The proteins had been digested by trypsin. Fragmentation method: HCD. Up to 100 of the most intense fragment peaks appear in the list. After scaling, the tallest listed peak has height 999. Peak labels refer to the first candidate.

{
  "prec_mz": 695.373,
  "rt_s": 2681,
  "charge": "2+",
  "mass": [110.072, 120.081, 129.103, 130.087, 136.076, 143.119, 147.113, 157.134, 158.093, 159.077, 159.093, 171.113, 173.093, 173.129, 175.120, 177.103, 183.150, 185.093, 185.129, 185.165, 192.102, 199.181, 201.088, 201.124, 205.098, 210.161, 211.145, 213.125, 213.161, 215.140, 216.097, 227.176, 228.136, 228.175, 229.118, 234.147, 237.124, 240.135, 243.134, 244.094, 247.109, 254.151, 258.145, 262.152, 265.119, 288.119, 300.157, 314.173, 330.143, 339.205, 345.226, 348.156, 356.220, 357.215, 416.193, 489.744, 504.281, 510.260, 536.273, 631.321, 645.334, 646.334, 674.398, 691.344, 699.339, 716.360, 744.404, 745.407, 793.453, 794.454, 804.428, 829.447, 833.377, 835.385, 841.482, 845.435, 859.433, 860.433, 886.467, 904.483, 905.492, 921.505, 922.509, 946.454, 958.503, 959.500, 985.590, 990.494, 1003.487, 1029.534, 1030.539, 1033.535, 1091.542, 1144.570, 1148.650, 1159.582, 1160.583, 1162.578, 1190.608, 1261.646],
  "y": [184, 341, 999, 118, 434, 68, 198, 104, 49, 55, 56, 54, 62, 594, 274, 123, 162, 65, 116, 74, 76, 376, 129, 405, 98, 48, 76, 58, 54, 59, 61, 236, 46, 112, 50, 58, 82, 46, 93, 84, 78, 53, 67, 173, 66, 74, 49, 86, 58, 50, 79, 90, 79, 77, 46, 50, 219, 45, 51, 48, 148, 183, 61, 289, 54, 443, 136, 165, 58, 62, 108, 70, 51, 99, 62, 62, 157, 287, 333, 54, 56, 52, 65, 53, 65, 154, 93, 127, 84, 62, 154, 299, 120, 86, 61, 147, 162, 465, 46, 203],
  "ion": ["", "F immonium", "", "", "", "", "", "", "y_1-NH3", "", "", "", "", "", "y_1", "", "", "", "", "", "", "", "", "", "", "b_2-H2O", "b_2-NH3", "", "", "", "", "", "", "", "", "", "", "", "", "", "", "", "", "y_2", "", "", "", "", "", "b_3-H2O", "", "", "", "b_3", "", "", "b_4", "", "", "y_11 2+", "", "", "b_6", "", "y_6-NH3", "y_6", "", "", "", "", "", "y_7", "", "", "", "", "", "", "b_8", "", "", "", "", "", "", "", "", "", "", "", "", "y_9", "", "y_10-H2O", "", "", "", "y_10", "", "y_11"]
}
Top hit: KVEFGLPDLESR
Est. probability: 0.99
Calculated mass: 1388.7300 Da; Matched intensity: 25%; Cleavages seen: 9 of 11; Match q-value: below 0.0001; Precursor neutral mass: 1388.731 Da; Order taken from the database: P7-D8, L9-E10